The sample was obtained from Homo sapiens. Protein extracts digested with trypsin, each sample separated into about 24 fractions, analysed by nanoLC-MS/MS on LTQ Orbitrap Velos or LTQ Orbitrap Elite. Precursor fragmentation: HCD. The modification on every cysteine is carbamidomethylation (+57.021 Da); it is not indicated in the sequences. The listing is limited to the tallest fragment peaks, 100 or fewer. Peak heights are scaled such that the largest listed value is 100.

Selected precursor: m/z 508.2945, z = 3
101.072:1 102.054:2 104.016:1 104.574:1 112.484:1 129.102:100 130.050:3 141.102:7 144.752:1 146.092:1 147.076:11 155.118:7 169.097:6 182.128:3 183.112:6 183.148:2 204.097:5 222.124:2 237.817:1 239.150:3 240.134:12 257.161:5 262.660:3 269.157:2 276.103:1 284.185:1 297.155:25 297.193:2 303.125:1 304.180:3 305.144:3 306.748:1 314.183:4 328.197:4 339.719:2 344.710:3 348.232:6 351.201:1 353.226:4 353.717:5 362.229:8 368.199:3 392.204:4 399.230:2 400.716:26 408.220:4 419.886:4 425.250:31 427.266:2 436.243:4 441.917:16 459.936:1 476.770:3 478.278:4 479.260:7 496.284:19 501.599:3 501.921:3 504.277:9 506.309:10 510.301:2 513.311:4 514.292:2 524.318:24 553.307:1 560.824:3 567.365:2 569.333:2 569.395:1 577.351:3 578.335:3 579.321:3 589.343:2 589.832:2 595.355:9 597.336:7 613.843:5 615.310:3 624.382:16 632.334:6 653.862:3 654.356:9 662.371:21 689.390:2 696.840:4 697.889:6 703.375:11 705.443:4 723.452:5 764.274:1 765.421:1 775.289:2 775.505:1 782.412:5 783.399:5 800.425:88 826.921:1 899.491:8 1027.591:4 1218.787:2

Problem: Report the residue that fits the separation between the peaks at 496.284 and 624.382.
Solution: The gap is 128.098, which matches lysine (K), residue mass 128.095.

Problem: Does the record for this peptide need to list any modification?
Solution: Modifications to report: none.

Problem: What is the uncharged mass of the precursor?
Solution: 1521.862 Da, which is the difference m/z − 1.00728 multiplied by 3.

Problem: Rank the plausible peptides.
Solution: KAPAQKVPAQKATGQ (confidence 99%)

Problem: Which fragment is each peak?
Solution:
147.08 → y(1)
204.10 → y(2)
305.14 → y(3)
504.28 → y(5)
632.33 → y(6)
703.38 → y(7)
800.43 → y(8)
400.72 → y(8)²⁺
899.49 → y(9)
1027.59 → y(10)
514.29 → y(10)²⁺
578.34 → y(11)²⁺
613.84 → y(12)²⁺
662.37 → y(13)²⁺
441.92 → y(13)³⁺
697.89 → y(14)²⁺
297.19 → b(3)
496.28 → b(5)
624.38 → b(6)
723.45 → b(7)
362.23 → b(7)²⁺
510.30 → b(10)²⁺
130.05 → y(1)-NH3
615.31 → y(6)-NH3
782.41 → y(8)-H2O
783.40 → y(8)-NH3
392.20 → y(8)-NH3²⁺
653.86 → y(13)-NH3²⁺
182.13 → b(2)-H2O
183.11 → b(2)-NH3
351.20 → b(4)-NH3
478.28 → b(5)-H2O
479.26 → b(5)-NH3
240.13 → b(5)-NH3²⁺
304.18 → b(6)-NH3²⁺
705.44 → b(7)-H2O
353.23 → b(7)-H2O²⁺
353.72 → b(7)-NH3²⁺
141.10 → internal AP-CO
169.10 → internal AP
257.16 → internal QK
297.16 → internal PAQ
328.20 → internal AQK
425.25 → internal PAQK
427.27 → internal AQKV
524.32 → internal PAQKV
597.34 → internal PAQKAT
101.07 → imm Q